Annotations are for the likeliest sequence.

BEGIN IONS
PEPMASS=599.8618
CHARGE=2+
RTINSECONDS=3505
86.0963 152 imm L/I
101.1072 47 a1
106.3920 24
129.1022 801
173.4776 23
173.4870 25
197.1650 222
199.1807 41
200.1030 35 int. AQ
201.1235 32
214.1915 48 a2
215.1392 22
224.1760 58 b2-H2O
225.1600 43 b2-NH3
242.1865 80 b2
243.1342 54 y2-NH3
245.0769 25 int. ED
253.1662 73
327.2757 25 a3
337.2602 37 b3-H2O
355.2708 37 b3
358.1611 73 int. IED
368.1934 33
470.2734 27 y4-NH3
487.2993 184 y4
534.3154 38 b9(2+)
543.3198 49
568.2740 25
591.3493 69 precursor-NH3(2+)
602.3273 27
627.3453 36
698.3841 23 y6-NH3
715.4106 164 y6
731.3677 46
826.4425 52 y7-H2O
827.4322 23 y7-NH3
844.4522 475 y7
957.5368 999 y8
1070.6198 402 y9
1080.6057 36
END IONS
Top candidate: KIIEDLRAQI - 95%
Modifications: none | Molecular formula: C53H95N15O16 | Calculated monoisotopic mass: 1197.7081 Da | Error: +0.8 ppm | Backbone bonds with an ion: 6 of 9 | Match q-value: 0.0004 | Protein match: Keratin, type I cytoskeletal 18 (KRT18, P05783) | Location: 131-140 | Species: Homo sapiens | Observed mass: 1197.709 Da | Order not fixed by the main ion series: D5-L6, R7-Q9

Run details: The specimen is from Homo sapiens. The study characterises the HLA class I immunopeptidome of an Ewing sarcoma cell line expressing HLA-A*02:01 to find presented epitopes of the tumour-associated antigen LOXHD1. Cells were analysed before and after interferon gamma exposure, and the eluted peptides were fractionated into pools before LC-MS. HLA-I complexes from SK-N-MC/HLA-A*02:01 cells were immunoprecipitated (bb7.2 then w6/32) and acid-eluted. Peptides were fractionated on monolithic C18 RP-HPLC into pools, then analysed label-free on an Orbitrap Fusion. Sample details: run type: fraction series; strain: SK-N-MC expressing HLA-A*02:01; material: cells; health: Ewing sarcoma; treatment: interferon gamma; dose: 100 IU/mL; time: 24 h; extract: HLA class I peptides (bb7.2 immunoprecipitation); fraction: 10. Was there a digestion step? No, the peptides were measured without protease treatment. Acquisition details: instrument Orbitrap Fusion, fragmentation HCD.